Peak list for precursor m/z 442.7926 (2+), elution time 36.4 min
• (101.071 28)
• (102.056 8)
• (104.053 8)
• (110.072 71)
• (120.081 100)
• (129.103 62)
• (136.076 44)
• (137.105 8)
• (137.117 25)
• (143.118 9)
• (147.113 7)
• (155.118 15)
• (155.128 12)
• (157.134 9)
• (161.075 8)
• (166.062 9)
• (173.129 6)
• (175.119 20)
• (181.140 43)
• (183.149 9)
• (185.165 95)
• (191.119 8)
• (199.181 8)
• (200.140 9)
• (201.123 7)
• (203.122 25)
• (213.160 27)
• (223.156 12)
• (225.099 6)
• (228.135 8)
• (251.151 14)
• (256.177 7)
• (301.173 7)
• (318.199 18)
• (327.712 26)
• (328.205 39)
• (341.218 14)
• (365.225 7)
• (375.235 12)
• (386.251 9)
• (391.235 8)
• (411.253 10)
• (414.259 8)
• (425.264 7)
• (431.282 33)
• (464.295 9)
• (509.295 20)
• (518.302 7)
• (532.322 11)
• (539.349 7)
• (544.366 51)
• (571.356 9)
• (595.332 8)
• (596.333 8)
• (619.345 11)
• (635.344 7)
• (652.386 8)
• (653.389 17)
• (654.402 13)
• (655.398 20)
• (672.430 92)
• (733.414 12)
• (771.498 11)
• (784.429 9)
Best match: LVQILHR(+6.02)
Conf.: firm
Molecular formula: C34[13C]6H71N13O9; Calculated mass: 883.5699 Da; Mass error: +0.8 ppm; Matched intensity: 49%; Cleavages seen: 6 of 6; Source protein: Rap1 GTPase-GDP dissociation stimulator 1 (RAP1GDS1, P52306); Residues: 534-540; Organism: Homo sapiens; Observed mass: 883.571 Da
Ion assignments: 101.071 Imm-Q; 110.072 Imm-H; 181.140 y1; 185.165 a2; 200.140 int(VQ-CO); 213.160 b2; 223.156 int(LH-CO); 228.135 int(VQ); 251.151 int(LH); 301.173 y2-NH3; 318.199 y2; 328.205 y5-NH3++; 341.218 b3; 386.251 y6++; 414.259 y3-NH3; 431.282 y3; 544.366 y4; 655.398 y5-NH3; 672.430 y5; 771.498 y6

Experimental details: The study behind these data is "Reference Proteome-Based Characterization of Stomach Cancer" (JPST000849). The sample was prepared from Homo sapiens. Proteins were proteolysed with trypsin. Instrument = Q Exactive; fragmentation = HCD.